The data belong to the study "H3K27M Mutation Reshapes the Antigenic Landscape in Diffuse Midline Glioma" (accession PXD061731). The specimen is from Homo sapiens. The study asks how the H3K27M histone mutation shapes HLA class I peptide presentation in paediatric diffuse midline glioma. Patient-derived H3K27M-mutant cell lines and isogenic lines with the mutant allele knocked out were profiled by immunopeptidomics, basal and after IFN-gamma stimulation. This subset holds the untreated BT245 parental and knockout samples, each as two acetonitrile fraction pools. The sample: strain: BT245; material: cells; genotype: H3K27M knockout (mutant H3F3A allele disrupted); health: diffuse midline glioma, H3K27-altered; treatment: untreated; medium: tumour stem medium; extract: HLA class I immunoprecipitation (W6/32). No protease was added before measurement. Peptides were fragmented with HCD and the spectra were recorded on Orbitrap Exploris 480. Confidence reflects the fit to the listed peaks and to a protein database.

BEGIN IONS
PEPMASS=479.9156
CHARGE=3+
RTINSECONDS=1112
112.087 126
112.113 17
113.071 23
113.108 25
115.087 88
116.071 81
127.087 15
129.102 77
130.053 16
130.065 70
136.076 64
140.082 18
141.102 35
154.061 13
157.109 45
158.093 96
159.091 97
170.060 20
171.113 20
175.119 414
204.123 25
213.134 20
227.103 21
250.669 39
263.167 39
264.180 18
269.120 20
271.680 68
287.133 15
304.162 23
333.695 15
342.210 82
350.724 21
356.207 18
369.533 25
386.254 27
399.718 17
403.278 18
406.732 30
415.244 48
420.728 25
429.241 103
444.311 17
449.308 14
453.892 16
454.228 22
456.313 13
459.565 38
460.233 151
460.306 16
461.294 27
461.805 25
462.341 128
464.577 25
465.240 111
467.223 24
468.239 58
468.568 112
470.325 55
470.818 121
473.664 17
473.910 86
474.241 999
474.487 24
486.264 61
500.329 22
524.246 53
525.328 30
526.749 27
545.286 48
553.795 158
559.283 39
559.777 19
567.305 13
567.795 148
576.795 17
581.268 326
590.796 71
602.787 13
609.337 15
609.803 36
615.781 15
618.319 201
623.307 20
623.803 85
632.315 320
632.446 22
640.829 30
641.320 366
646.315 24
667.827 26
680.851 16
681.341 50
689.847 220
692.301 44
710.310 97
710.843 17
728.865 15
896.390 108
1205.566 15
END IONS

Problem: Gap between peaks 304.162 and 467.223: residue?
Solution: A gap of 163.061 fits tyrosine (Y), residue mass 163.063.

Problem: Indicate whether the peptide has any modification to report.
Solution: No, nothing to report.

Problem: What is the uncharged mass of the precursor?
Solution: That works out to 1436.725 Da: (m/z − 1.00728) × 3.

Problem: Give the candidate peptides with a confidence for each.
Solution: RTKRWEGGYER, 99%

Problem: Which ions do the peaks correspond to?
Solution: 112.087 is immonium R-NH3; 136.076 is immonium Y; 157.109 is y1-H2O; 158.093 is y1-NH3; 159.091 is immonium W; 175.119 is y1; 263.167 is b4-NH3(2+); 271.680 is b4(2+); 287.133 is y2-NH3; 304.162 is y2; 356.207 is b5-NH3(2+); 386.254 is b3; 420.728 is b6-NH3(2+); 429.241 is b6(2+); 467.223 is y3; 473.910 is precursor-H2O(3+); 474.241 is precursor-NH3(3+); 486.264 is b8(2+); 524.246 is y4; 525.328 is b4-NH3; 526.749 is y8(2+); 559.283 is b9-NH3(2+); 567.795 is b9(2+); 581.268 is y5; 590.796 is y9(2+); 623.307 is b10-H2O(2+); 623.803 is b10-NH3(2+); 632.315 is b10(2+); 641.320 is y10(2+); 692.301 is y6-H2O; 710.310 is y6; 896.390 is y7

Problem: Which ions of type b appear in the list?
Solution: b3, b4, b6, b8, b9 and b10.